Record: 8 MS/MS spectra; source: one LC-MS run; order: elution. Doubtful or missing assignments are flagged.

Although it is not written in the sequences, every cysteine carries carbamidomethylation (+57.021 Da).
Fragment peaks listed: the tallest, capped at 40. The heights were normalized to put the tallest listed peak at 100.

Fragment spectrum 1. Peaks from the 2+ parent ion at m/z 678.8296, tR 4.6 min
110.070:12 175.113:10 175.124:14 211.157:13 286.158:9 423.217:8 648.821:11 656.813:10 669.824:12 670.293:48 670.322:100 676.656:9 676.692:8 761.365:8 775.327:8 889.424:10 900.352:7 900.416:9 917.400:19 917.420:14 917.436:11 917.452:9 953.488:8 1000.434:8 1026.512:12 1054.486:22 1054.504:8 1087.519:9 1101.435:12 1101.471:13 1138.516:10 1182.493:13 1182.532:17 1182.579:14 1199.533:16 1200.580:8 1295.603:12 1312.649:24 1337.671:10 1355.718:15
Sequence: RVTGNCTQHQR (confidence 85%)
Peak assignments:
110.070 12 imm H
175.113 10 ?
175.124 14 ?
211.157 13 ?
286.158 9 ?
423.217 8 ?
648.821 11 ?
656.813 10 ?
669.824 12 p-H2O^2
670.293 48 b6-H2O
670.322 100 p-NH3^2
676.656 9 ?
676.692 8 ?
761.365 8 ?
775.327 8 ?
889.424 10 a8
900.352 7 ?
900.416 9 ?
917.400 19 ?
917.420 14 b8
917.436 11 ?
917.452 9 ?
953.488 8 ?
1000.434 8 y8
1026.512 12 ?
1054.486 22 b9
1054.504 8 ?
1087.519 9 ?
1101.435 12 ?
1101.471 13 y9
1138.516 10 ?
1182.493 13 ?
1182.532 17 b10
1182.579 14 ?
1199.533 16 ?
1200.580 8 ?
1295.603 12 ?
1312.649 24 ?
1337.671 10 ?
1355.718 15 ?

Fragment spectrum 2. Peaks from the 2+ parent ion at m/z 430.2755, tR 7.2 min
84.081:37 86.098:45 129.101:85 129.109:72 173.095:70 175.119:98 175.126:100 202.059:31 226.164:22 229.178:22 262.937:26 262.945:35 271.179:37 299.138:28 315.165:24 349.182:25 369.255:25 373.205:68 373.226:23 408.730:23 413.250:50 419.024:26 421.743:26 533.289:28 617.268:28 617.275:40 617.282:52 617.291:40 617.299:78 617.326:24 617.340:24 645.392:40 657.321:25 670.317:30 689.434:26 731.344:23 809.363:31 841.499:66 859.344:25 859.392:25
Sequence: unknown

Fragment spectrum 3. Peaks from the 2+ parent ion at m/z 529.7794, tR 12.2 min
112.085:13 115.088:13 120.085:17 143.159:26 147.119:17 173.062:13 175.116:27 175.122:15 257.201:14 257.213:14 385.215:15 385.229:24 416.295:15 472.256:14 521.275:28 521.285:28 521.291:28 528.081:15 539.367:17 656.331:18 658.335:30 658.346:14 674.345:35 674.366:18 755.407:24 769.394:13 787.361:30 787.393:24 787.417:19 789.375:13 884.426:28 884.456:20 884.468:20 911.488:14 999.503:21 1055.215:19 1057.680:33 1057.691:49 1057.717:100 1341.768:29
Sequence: RLDAAEVER (confidence 80%)
Peak assignments:
112.085 13 imm R-NH3
115.088 13 ?
120.085 17 ?
143.159 26 ?
147.119 17 ?
173.062 13 ?
175.116 27 y1
175.122 15 ?
257.201 14 ?
257.213 14 ?
385.215 15 b3
385.229 24 ?
416.295 15 ?
472.256 14 ?
521.275 28 p-NH3^2
521.285 28 ?
521.291 28 ?
528.081 15 ?
539.367 17 ?
656.331 18 b6
658.335 30 ?
658.346 14 ?
674.345 35 y6
674.366 18 ?
755.407 24 b7
769.394 13 ?
787.361 30 ?
787.393 24 ?
787.417 19 ?
789.375 13 y7
884.426 28 ?
884.456 20 b8
884.468 20 ?
911.488 14 ?
999.503 21 ?
1055.215 19 ?
1057.680 33 ?
1057.691 49 ?
1057.717 100 ?
1341.768 29 ?

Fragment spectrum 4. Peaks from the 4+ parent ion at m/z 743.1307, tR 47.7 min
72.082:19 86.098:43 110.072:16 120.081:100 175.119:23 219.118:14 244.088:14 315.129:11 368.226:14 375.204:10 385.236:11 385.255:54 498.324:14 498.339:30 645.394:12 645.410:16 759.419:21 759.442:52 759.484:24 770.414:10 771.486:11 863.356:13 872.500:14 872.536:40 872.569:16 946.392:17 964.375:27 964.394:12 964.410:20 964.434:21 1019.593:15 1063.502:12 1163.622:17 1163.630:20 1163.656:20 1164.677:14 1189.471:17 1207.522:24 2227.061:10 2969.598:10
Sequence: no peptide assigned
Part of the spectrum fits: NNSRFEDTVGSFINFLPLR, charge 3, m/z 742.71; its peaks: y1 = 175.119 | y3 = 385.255 | y4 = 498.339 | y5 = 645.410 | y7 = 872.536 | b8 = 964.410 | y10 = 1163.656

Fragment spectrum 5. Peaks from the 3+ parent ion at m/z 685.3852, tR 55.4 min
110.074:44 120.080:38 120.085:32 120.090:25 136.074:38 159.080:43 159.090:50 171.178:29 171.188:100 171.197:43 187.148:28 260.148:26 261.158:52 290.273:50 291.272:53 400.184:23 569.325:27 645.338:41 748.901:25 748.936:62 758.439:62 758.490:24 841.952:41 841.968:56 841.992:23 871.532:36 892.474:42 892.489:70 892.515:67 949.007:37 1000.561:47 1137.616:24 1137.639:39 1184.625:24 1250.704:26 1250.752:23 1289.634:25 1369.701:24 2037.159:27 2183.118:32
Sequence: unassigned

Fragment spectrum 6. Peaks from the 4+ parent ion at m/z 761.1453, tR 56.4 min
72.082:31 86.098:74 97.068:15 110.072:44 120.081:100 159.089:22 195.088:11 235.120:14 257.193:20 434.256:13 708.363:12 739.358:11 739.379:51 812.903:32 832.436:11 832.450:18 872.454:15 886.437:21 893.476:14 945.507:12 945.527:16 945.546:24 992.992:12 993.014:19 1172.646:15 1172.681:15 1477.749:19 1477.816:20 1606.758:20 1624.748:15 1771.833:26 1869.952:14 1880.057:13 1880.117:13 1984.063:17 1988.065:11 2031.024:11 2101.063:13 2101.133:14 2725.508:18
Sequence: unknown

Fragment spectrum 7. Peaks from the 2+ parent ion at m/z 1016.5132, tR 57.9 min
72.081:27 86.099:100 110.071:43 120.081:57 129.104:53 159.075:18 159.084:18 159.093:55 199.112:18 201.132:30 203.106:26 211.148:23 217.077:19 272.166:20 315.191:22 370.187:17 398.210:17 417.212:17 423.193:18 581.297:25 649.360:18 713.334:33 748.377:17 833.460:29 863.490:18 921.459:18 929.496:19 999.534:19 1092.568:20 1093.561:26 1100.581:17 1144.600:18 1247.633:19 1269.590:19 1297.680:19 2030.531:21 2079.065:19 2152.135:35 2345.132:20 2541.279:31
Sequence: unidentified

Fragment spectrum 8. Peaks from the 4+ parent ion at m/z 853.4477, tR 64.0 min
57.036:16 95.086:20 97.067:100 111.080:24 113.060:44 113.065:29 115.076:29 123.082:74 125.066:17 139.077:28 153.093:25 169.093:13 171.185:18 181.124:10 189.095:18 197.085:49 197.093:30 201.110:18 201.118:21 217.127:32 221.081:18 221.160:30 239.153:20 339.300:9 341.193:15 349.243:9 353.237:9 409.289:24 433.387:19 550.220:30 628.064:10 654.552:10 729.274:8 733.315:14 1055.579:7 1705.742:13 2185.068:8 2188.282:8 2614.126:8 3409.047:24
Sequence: no confident match

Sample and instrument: Taxon: Streptomyces globisporus. Streptomyces isolates from the rhizosphere of wild medicinal plants are screened for novel bioactive compounds, with shotgun proteomics used to support discovery and characterization. Isolates were grown in ISP-4 broth for three days and their intracellular proteins were profiled. Mycelium sonicated in ammonium bicarbonate, TCA/acetone precipitation, DTT reduction, iodoacetamide alkylation, trypsin/LysC digestion; microflow C18 LC (90 min gradient) on a TripleTOF 5600, positive ESI, data-dependent acquisition. Conditions of this sample: material: mycelium; setting: rhizosphere isolate of wild medicinal plants; medium: ISP-4 broth; time: 3 days growth; extract: intracellular proteins, tryptic digest. Protein cleavage by trypsin. Instrument used: TripleTOF 5600.